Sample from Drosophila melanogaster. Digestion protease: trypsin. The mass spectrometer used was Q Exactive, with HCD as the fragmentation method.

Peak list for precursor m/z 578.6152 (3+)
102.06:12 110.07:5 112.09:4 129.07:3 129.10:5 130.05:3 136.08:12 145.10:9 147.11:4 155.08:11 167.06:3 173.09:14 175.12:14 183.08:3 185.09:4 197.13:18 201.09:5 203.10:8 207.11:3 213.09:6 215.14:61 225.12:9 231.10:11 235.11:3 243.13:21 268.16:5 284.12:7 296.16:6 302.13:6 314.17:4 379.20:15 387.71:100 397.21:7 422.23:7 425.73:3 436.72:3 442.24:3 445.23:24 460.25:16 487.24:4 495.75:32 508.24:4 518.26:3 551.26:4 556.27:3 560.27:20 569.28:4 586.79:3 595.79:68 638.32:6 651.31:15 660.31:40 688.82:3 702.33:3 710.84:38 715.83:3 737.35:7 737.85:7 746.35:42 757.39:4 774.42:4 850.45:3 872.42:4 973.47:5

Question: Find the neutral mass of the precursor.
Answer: The neutral mass is 1732.824 Da, from (m/z − 1.00728) × 3.

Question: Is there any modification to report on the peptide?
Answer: Yes, deamidation on N9.

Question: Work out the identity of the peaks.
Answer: 102.06 [a1]; 112.09 [imm. R-NH3]; 145.10 [int(AT-CO)]; 155.08 [int(AT-H2O)]; 173.09 [int(AT)]; 175.12 [y1]; 183.08 [int(EA-H2O)]; 201.09 [int(EA)]; 203.10 [int(TE-CO)]; 213.09 [int(TE-H2O)]; 215.14 [a2]; 225.12 [b2-H2O]; 231.10 [int(TE)]; 243.13 [b2]; 284.12 [int(ATE-H2O)]; 296.16 [b3-H2O]; 302.13 [int(ATE)]; 314.17 [b3]; 379.20 [y7-NH3++]; 387.71 [y7++]; 397.21 [b4-H2O]; 436.72 [y8-NH3++]; 442.24 [y4-H2O]; 445.23 [y8++]; 460.25 [y4]; 487.24 [y9-NH3++]; 495.75 [y9++]; 551.26 [y10-H2O++]; 560.27 [y10++]; 586.79 [y11-H2O++]; 595.79 [y11++]; 651.31 [y12-H2O++]; 660.31 [y12++]; 702.33 [y13-NH3++]; 710.84 [y13++]; 737.35 [y14-H2O++]; 737.85 [y14-H2O++ iso1]; 746.35 [y14++]; 757.39 [y7-NH3]; 774.42 [y7]; 872.42 [y8-NH3]; 973.47 [y9-NH3]

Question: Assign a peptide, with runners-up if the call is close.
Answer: ELATEAETN[+0.9840]GTRPTSR
Estimated confidence: 99%